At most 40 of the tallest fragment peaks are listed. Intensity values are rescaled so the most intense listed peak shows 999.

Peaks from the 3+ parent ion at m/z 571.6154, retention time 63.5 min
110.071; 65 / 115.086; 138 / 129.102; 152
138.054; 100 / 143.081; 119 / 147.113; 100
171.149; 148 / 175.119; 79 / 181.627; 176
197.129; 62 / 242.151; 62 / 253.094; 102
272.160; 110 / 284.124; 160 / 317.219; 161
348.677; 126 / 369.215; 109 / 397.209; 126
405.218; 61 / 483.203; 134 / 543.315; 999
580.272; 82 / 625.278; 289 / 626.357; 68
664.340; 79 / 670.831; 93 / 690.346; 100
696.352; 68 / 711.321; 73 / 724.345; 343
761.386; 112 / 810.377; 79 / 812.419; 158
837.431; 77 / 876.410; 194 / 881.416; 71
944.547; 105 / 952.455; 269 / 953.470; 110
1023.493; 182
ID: AAVMHDVLDAM(ox)PEGIK
Match probability: 99%
Modifications: oxidation on M11; Chemical formula: C73H121N19O24S2; Theoretical neutral mass: 1711.8273 Da; Precursor mass error: -1.7 ppm; Intensity explained: 74%; Precursor neutral mass: 1711.824 Da; Order not shown by the fragments: H5-D6, P12-E13, G14-I15
Assignments:
mz,ion
110.071,imm(H)
115.086,a2+
129.102,y1-H2O+
143.081,b2+
147.113,y1+
242.151,b3+
253.094,int. HD
272.160,y5++
284.124,int. PEG
317.219,y3+
397.209,int. PEGI
483.203,int. VMHD
543.315,y5+
625.278,b6+
670.831,y12++
690.346,y6+
696.352,a7+
724.345,b7+
761.386,y7+
812.419,y8-CH4SO+
837.431,b8+
876.410,y8+
952.455,b9+
1023.493,b10+

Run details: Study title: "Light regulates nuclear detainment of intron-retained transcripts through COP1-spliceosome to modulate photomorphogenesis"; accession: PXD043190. The sample material stems from Arabidopsis thaliana. Recorded for this sample: genotype: DCS3 overexpression (HA tag); treatment: immunoprecipitation bait DCS3 (HA tag). Enzyme used for proteolysis: trypsin. Peptides were fragmented with HCD and the spectra were recorded on Orbitrap Fusion.